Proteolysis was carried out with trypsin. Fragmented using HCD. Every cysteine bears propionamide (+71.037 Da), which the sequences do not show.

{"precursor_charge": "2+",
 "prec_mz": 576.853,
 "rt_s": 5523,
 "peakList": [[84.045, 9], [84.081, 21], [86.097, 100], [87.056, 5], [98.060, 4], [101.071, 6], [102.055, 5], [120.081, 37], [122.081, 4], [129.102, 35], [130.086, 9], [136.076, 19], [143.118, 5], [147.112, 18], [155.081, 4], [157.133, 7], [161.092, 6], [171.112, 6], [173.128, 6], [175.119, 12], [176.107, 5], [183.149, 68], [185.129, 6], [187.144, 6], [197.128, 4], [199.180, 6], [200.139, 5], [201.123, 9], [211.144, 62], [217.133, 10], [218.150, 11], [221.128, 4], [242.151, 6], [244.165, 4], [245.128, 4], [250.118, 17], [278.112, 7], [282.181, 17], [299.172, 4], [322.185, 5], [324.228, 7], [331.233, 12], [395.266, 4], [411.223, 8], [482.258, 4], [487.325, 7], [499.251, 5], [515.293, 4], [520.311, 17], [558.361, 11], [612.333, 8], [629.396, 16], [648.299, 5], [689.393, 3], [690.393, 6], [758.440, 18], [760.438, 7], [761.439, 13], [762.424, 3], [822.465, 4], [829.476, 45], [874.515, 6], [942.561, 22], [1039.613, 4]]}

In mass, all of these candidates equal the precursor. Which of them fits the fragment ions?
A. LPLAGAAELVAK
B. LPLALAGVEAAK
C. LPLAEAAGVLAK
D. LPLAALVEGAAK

C - LPLAEAAGVLAK. The counts of b and y ions that match are 10 for A, 10 for B, 15 for C and 10 for D.

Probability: 0.99
Labelled peaks: imm(E-H2O) at 84.045; imm(K-NH3) at 84.081; imm(L/I) at 86.097; imm(E) at 102.055; y1-H2O at 129.102; y1-NH3 at 130.086; y1 at 147.112; LA-CO internal at 157.133; a2 at 183.149; LA internal at 185.129; y2-H2O at 200.139; y2-NH3 at 201.123; b2 at 211.144; y2 at 218.150; PLA internal at 282.181; AAGV internal at 299.172; b3 at 324.228; y3 at 331.233; b4 at 395.266; PLAE internal at 411.223; PLAEA internal at 482.258; y5 at 487.325; y11++ at 520.311; y6 at 558.361; y7 at 629.396; y8 at 758.440; b9 at 822.465; y9 at 829.476; y10 at 942.561; y11 at 1039.613